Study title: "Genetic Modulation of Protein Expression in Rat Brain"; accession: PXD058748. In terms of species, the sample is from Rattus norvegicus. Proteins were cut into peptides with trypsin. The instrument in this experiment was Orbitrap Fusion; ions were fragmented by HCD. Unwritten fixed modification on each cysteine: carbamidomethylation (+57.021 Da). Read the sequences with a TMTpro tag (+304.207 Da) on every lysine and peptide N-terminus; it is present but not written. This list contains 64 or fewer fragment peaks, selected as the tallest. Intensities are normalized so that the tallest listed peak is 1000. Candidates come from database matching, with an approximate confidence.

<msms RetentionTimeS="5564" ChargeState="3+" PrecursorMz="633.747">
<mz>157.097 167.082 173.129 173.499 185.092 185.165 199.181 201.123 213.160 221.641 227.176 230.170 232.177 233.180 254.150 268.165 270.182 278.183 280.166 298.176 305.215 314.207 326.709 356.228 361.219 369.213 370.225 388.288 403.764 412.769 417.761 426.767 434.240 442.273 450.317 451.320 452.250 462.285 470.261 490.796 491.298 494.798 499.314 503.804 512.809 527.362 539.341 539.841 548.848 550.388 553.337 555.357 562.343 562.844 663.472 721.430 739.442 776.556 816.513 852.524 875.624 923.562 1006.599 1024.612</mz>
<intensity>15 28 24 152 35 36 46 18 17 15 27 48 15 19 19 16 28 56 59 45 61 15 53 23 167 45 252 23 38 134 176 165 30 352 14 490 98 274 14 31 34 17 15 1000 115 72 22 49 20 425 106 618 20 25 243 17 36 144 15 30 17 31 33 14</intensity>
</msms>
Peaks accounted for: 503.80 -> b(7)-18^2, 555.36 -> b(2), 451.32 -> y(1), 550.39 -> y(2), 442.27 -> b(1), 462.29 -> b(6)^2, 370.23 -> b(4)^2, 663.47 -> y(3), 417.76 -> b(5)-18^2, 361.22 -> b(4)-18^2, 426.77 -> b(5)^2, 776.56 -> y(4), 512.81 -> b(7)^2, 553.34 -> b(8)-18^2, 527.36 -> a(2), 305.22 -> cleaved tag, 280.17 -> internal IPS-18, 278.18 -> b(2)^2, 326.71 -> b(3)^2, 199.18 -> internal IL-28, 298.18 -> internal IPS, 369.21 -> internal PSLA, 739.44 -> b(4), 185.17 -> internal VI-28, 185.09 -> internal PS, 1006.60 -> b(7)-18, 923.56 -> b(6), 852.52 -> b(5), 167.08 -> internal PS-18, 227.18 -> internal IL, 562.84 -> b(8)^2 iso1, 173.13 -> internal SL-28, 562.34 -> b(8)^2, 201.12 -> internal SL, 875.62 -> y(5), 213.16 -> internal VI, 721.43 -> b(4)-18, 157.10 -> internal PS-28, 221.64 -> b(1)^2, 314.21 -> internal TVI, 470.26 -> internal PSLAT, 1024.61 -> b(7)
Assignment: HIPSLATVILVK - confident
Mods: only the fixed ones
Calculated mass: 1898.2214 Da
Share of listed intensity explained: 86%
Bond coverage: 11 of 11
Order taken from the database: none